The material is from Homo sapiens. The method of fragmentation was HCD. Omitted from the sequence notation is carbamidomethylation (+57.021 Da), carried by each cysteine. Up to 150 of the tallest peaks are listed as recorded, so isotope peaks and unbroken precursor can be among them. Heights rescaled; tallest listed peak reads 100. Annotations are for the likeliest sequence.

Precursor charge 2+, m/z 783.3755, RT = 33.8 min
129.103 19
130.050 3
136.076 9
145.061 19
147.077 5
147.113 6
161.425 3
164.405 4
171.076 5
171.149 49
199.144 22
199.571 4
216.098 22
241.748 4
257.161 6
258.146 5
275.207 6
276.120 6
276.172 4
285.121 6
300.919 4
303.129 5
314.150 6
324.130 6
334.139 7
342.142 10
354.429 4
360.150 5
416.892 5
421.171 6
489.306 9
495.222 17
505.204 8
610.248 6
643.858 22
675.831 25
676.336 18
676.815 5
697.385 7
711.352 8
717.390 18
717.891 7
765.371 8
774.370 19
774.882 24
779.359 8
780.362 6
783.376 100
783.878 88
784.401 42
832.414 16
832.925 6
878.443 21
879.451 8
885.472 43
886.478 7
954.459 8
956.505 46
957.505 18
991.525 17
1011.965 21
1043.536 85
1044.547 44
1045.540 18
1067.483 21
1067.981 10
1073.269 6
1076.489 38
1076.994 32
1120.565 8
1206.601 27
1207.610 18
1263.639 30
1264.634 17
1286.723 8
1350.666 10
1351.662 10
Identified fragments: {"783.376": "parent²⁺", "783.878": "parent²⁺ isotope", "1043.536": "y10", "956.505": "y9", "1044.547": "y10 isotope", "885.472": "y8", "1263.639": "y12", "1206.601": "y11", "675.831": "y13²⁺", "216.098": "b3", "774.370": "parent-H2O²⁺", "129.103": "y1-H2O", "145.061": "b2", "957.505": "y9 isotope", "1207.610": "y11 isotope", "676.336": "y13²⁺ isotope", "1264.634": "y12 isotope", "1351.662": "y13 isotope", "342.142": "b5-H2O", "1350.666": "y13", "136.076": "imm(Y)", "711.352": "y14²⁺", "505.204": "b6-H2O", "886.478": "y8 isotope", "697.385": "y6", "276.120": "int STS", "275.207": "y2", "147.113": "y1", "285.121": "b4-H2O", "610.248": "b7", "303.129": "b4", "360.150": "b5", "276.172": "int FK"}
Assignment: SGASGYSATSTSSFKK (very strong)
Molecular formula: C66H104N18O26 | Mass error: -0.3 ppm | Backbone bonds with an ion: 10 of 15 | Protein: Ceramide transfer protein (CERT1, Q9Y5P4) | Residues: 138-153 | Neutral mass: 1564.736 Da